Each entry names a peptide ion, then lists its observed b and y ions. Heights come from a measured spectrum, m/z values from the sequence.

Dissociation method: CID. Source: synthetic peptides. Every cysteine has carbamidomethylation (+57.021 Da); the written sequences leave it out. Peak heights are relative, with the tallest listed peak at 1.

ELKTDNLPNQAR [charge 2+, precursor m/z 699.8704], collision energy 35
[243.134, 0.01] "b2"
[246.156, 0.02] "y2"
[349.701, 0.01] "y6^2+"
[351.177, 0.01] "b6^2+"
[371.229, 0.03] "b3"
[374.215, 0.11] "y3"
[406.722, 0.01] "y7^2+"
[456.245, 0.01] "b8^2+"
[464.236, 0.01] "y8^2+"
[472.277, 0.05] "b4"
[488.258, 0.03] "y4"
[513.267, 0.01] "b9^2+"
[577.296, 0.04] "b10^2+"
[578.807, 0.53] "y10^2+"
[585.310, 1.00] "y5"
[587.304, 0.13] "b5"
[635.349, 0.36] "y11^2+"
[812.437, 0.32] "y7"
[814.430, 0.10] "b7"
[911.483, 0.02] "b8"
[927.464, 0.23] "y8"
[1025.526, 0.01] "b9"
[1028.512, 0.57] "y9"
[1153.585, 0.01] "b10"
[1156.607, 0.04] "y10"
[1224.622, 0.03] "b11"
[1269.691, 0.01] "y11"

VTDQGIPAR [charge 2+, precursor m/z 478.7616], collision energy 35
[175.119, 0.02] "y1"
[201.123, 0.10] "b2"
[246.156, 0.01] "y2"
[316.150, 0.04] "b3"
[321.190, 0.01] "y6^2+"
[343.209, 1.00] "y3"
[378.704, 0.08] "y7^2+"
[429.227, 0.08] "y8^2+"
[444.209, 0.11] "b4"
[456.293, 0.08] "y4"
[501.230, 0.04] "b5"
[513.314, 0.31] "y5"
[614.314, 0.45] "b6"
[641.373, 0.12] "y6"
[711.367, 0.01] "b7"
[756.400, 0.35] "y7"
[782.404, 0.02] "b8"
[857.448, 0.04] "y8"

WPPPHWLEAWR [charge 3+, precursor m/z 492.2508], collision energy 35
[175.119, 0.01] "y1"
[181.103, 0.01] "y2^2+"
[216.621, 0.01] "y3^2+"
[281.143, 0.01] "y4^2+"
[284.139, 0.08] "b2"
[308.156, 0.01] "b5^2+"
[337.685, 0.01] "y5^2+"
[361.198, 0.03] "y2"
[381.192, 0.01] "b3"
[401.195, 0.02] "b6^2+"
[430.724, 0.17] "y6^2+"
[432.235, 0.08] "y3"
[457.737, 0.03] "b7^2+"
[499.254, 0.04] "y7^2+"
[522.259, 0.01] "b8^2+"
[547.780, 0.01] "y8^2+"
[561.278, 0.14] "y4"
[596.307, 1.00] "y9^2+"
[615.304, 0.04] "b5"
[644.833, 0.39] "y10^2+"
[650.817, 0.01] "b10^2+"
[674.362, 0.06] "y5"
[801.383, 0.01] "b6"
[860.441, 0.02] "y6"
[914.467, 0.01] "b7"
[997.500, 0.01] "y7"
[1094.553, 0.01] "y8"
[1191.606, 0.01] "y9"

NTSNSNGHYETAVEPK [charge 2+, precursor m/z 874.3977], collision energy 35
[244.166, 0.02] "y2"
[303.130, 0.01] "b3"
[373.208, 0.11] "y3"
[417.173, 0.01] "b4"
[472.277, 0.06] "y4"
[488.199, 0.01] "b9^2+"
[504.205, 0.03] "b5"
[537.267, 0.01] "y9^2+"
[543.314, 0.11] "y5"
[552.721, 0.01] "b10^2+"
[603.245, 0.01] "b11^2+"
[618.248, 0.02] "b6"
[622.799, 0.01] "y11^2+"
[644.361, 0.22] "y6"
[666.315, 0.04] "y12^2+"
[675.269, 0.02] "b7"
[688.297, 0.02] "b13^2+"
[723.336, 0.25] "y13^2+"
[752.819, 0.01] "b14^2+"
[766.852, 0.65] "y14^2+"
[773.404, 0.22] "y7"
[801.345, 0.03] "b15^2+"
[812.328, 0.16] "b8"
[936.467, 0.34] "y8"
[975.391, 0.15] "b9"
[1073.526, 0.18] "y9"
[1104.434, 0.17] "b10"
[1130.548, 0.31] "y10"
[1205.482, 0.09] "b11"
[1244.591, 0.18] "y11"
[1276.519, 0.11] "b12"
[1331.623, 0.18] "y12"
[1375.587, 0.45] "b13"
[1445.666, 0.06] "y13"
[1504.630, 1.00] "b14"
[1532.698, 0.05] "y14"

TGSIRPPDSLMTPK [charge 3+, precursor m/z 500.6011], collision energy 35
[147.113, 0.01] "y1"
[159.076, 0.06] "b2"
[173.110, 0.01] "y3^2+"
[238.631, 0.01] "y4^2+"
[244.166, 0.01] "y2"
[246.108, 0.03] "b3"
[258.150, 0.01] "b5^2+"
[295.173, 0.01] "y5^2+"
[306.677, 0.01] "b6^2+"
[338.689, 0.03] "y6^2+"
[345.213, 0.02] "y3"
[355.203, 0.01] "b7^2+"
[359.193, 0.01] "b4"
[396.202, 0.01] "y7^2+"
[412.717, 0.01] "b8^2+"
[444.728, 0.01] "y8^2+"
[456.233, 0.01] "b9^2+"
[476.254, 0.10] "y4"
[493.255, 0.04] "y9^2+"
[512.775, 0.01] "b10^2+"
[515.294, 0.01] "b5"
[571.305, 0.29] "y10^2+"
[578.295, 0.01] "b11^2+"
[589.338, 0.02] "y5"
[612.346, 0.01] "b6"
[627.847, 0.32] "y11^2+"
[671.363, 1.00] "y12^2+"
[676.370, 0.04] "y6"
[677.345, 0.01] "b13^2+"
[699.874, 0.28] "y13^2+"
[791.397, 0.01] "y7"
[824.426, 0.01] "b8"
[888.450, 0.01] "y8"
[911.458, 0.01] "b9"
[985.502, 0.01] "y9"
[1024.542, 0.01] "b10"
[1155.583, 0.01] "b11"

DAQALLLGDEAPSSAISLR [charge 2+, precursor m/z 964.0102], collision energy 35
[288.203, 0.01] "y2"
[315.130, 0.01] "b3"
[375.235, 0.11] "y3"
[386.167, 0.02] "b4"
[488.319, 0.05] "y4"
[499.251, 0.05] "b5"
[559.356, 0.03] "y5"
[612.335, 0.14] "b6"
[646.388, 0.03] "y6"
[658.346, 0.01] "y13^2+"
[725.419, 0.22] "b7"
[733.420, 0.01] "y7"
[771.430, 0.01] "y15^2+"
[782.441, 0.10] "b8"
[806.949, 0.01] "y16^2+"
[830.473, 1.00] "y8"
[870.978, 0.01] "y17^2+"
[897.468, 0.05] "b9"
[901.510, 0.29] "y9"
[906.497, 0.01] "y18^2+"
[1026.510, 0.19] "b10"
[1030.553, 0.10] "y10"
[1097.547, 0.60] "b11"
[1145.580, 0.16] "y11"
[1194.600, 0.01] "b12"
[1202.601, 0.52] "y12"
[1281.632, 0.02] "b13"
[1315.685, 0.15] "y13"
[1368.664, 0.02] "b14"
[1428.769, 0.07] "y14"
[1439.701, 0.03] "b15"
[1541.853, 0.01] "y15"
[1552.785, 0.14] "b16"
[1612.891, 0.01] "y16"
[1639.817, 0.01] "b17"
[1752.901, 0.04] "b18"

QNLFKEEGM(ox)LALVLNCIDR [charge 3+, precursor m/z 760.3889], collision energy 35
[243.109, 0.01] "b2"
[282.134, 0.01] "y4^2+"
[290.146, 0.08] "y2"
[316.182, 0.01] "b5^2+"
[339.155, 0.02] "y5^2+"
[356.193, 0.03] "b3"
[395.697, 0.01] "y6^2+"
[403.230, 0.07] "y3"
[445.224, 0.04] "b7^2+"
[445.232, 0.04] "y7^2+"
[501.774, 0.03] "y8^2+"
[503.261, 0.07] "b4"
[537.292, 0.01] "y9^2+"
[547.253, 0.02] "b9^2+"
[563.261, 0.20] "y4"
[593.834, 0.01] "y10^2+"
[603.795, 0.08] "b10^2+"
[631.356, 0.19] "b5"
[639.313, 0.31] "b11^2+"
[667.352, 0.01] "y11^2+"
[677.304, 1.00] "y5"
[695.855, 0.81] "b12^2+"
[695.863, 0.81] "y12^2+"
[745.390, 0.87] "b13^2+"
[760.384, 0.01] "y13^2+"
[760.399, 0.01] "b6"
[790.388, 0.93] "y6"
[824.905, 0.01] "y14^2+"
[888.953, 0.05] "y15^2+"
[889.441, 0.59] "b7"
[889.456, 0.59] "y7"
[938.968, 0.16] "b16^2+"
[962.487, 0.06] "y16^2+"
[1002.540, 0.45] "y8"
[1019.029, 0.05] "y17^2+"
[1073.577, 0.09] "y9"
[1093.498, 0.01] "b9"
[1186.661, 0.01] "y10"
[1206.582, 0.02] "b10"
[1277.620, 0.05] "b11"
[1333.697, 0.01] "y11"
[1390.703, 0.02] "b12"
[1390.718, 0.02] "y12"
[1489.772, 0.01] "b13"
[1602.856, 0.01] "b14"

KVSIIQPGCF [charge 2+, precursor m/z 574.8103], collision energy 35
[166.086, 0.01] "y1"
[228.171, 0.01] "b2"
[315.203, 0.03] "b3"
[326.117, 0.02] "y2"
[335.218, 0.01] "b6^2+"
[383.138, 0.01] "y3"
[412.255, 0.01] "b8^2+"
[428.287, 0.07] "b4"
[480.191, 1.00] "y4"
[492.271, 0.12] "b9^2+"
[541.371, 0.35] "b5"
[608.250, 0.31] "y5"
[669.429, 0.98] "b6"
[721.334, 0.07] "y6"
[766.482, 0.01] "b7"
[823.504, 0.02] "b8"
[834.418, 0.02] "y7"
[921.450, 0.02] "y8"
[983.534, 0.05] "b9"
[1020.518, 0.01] "y9"